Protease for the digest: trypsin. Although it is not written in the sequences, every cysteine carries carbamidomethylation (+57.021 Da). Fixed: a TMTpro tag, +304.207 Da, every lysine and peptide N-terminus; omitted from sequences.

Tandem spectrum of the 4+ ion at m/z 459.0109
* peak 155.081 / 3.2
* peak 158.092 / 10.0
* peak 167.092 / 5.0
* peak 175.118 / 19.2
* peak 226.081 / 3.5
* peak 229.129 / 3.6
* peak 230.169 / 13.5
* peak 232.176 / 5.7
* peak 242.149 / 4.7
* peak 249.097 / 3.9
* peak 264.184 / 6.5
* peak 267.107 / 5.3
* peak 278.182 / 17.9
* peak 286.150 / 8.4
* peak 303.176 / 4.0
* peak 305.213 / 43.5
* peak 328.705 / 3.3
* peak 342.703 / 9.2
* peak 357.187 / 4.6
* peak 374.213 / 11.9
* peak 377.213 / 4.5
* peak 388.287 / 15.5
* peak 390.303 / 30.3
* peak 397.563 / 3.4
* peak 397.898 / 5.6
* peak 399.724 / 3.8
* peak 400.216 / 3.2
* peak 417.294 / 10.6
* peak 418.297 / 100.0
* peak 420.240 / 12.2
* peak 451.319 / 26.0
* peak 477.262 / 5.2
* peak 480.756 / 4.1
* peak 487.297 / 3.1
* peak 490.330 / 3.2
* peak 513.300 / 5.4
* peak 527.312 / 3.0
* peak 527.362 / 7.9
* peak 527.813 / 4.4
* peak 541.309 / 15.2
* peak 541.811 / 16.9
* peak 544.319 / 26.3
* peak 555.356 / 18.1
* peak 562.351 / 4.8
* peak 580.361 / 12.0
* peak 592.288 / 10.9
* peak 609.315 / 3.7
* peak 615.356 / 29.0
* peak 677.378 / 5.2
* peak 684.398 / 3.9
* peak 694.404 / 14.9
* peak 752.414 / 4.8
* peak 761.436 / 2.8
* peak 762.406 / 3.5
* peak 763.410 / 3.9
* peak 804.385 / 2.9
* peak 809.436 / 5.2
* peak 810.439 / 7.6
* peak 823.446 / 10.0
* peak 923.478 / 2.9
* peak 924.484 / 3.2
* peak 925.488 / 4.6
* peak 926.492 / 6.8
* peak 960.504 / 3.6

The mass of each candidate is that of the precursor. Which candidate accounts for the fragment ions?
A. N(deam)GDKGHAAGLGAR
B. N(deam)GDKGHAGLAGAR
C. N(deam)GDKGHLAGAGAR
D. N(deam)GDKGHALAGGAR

B
Totals of matched b and y ions: 10 for A, 12 for B, 10 for C and 10 for D.

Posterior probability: 0.99
Interpreted peaks:
158.09	y1-NH3
175.12	y1
229.13	y2-NH3
242.15	internal-AGL
286.15	y3-NH3
303.18	y3
305.21	intact tag
357.19	y4-NH3
374.21	y4
420.24	b1
477.26	b2
487.30	y5
541.31	b5(2+)
541.81	b5(2+) isotope
544.32	y6
592.29	b3
615.36	y7
752.41	y8
809.44	y9